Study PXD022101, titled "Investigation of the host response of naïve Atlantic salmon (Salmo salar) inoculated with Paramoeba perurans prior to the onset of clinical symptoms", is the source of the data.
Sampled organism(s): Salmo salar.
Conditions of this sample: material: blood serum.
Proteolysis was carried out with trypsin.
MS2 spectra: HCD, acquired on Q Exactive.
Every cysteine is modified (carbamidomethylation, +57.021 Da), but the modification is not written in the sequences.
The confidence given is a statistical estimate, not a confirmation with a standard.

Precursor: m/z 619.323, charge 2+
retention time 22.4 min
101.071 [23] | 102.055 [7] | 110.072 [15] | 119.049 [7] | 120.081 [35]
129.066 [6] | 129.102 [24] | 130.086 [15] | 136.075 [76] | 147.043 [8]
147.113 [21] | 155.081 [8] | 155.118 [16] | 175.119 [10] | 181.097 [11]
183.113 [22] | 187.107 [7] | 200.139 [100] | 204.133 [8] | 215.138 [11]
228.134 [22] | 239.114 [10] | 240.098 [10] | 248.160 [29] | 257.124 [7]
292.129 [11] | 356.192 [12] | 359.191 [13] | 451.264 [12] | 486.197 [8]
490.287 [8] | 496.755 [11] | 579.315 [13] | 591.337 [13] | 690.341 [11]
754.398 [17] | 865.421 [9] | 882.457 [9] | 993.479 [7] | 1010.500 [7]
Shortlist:
1) NLQQYTLETK 99%
Formula: C54H88N14O19; Monoisotopic mass: 1236.6350 Da; Share of listed intensity explained: 66%; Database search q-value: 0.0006; Species: Salmo salar; Neutral mass: 1236.631 Da
Identified fragments: y1 147.113, y2 248.160, y4 490.287, y5 591.337, y6 754.398, y7 882.457, b2 228.134, b3 356.192, y1-H2O 129.102, y1-NH3 130.086, y3-H2O 359.191, y7-NH3 865.421, y8-NH3 993.479, y8-H2O++ 496.755, a2 200.139, internal-TL 215.138, internal-QQ 257.124, internal-QY 292.129, imm Q 101.071, imm E 102.055, imm Y 136.075